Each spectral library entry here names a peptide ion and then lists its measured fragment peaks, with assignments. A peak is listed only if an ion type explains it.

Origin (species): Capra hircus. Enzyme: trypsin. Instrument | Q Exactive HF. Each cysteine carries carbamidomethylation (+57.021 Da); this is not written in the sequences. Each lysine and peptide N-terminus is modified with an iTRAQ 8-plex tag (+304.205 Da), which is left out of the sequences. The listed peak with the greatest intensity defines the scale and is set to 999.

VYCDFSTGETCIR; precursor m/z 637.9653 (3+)
(133.043,222) [imm. C(cam)]
(136.076,509) [imm. Y]
(158.092,171) [y1-NH3]
(175.119,999) [y1]
(404.277,801) [b1]
(549.279,273) [y4]
(567.343,219) [b2]
(735.345,333) [y6]
(836.396,188) [y7]
(842.399,396) [b4]
(923.423,244) [y8]
Certainty: confident, 99%

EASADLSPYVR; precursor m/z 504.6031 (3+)
(102.055,111) [imm. E]
(131.082,119) [internal-AS-CO]
(136.075,227) [imm. Y]
(159.077,164) [internal-AS]
(175.119,488) [y1]
(201.123,197) [internal-LS]
(233.129,298) [internal-PY-CO]
(257.161,128) [y2-NH3]
(261.124,262) [internal-PY]
(267.655,239) [y4^2]
(274.104,99) [internal-SAD]
(274.188,168) [y2]
(348.155,101) [internal-SPY]
(420.225,95) [y3-NH3]
(434.251,999) [b1]
(437.250,285) [y3]
(517.276,190) [y4-NH3]
(534.303,992) [y4]
(574.310,394) [b3-H2O]
(592.321,289) [b3]
(621.335,592) [y5]
(663.359,105) [b4]
(734.420,224) [y6]
(778.384,746) [b5]
(849.449,177) [y7]
Certainty: confident, 99%

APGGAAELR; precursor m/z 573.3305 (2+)
(112.087,43) [imm. R-NH3]
(158.093,92) [y1-NH3]
(175.119,374) [y1]
(212.103,73) [internal-PGG]
(271.177,79) [y2-NH3]
(283.140,150) [internal-PGGA]
(288.203,428) [y2]
(348.253,81) [a1]
(354.178,151) [internal-PGGAA]
(376.246,609) [b1]
(483.220,152) [internal-PGGAAE]
(616.342,70) [y6]
(658.377,52) [b5]
(673.363,197) [y7]
(753.391,117) [y8-NH3]
(770.416,999) [y8]
Certainty: confident, 99%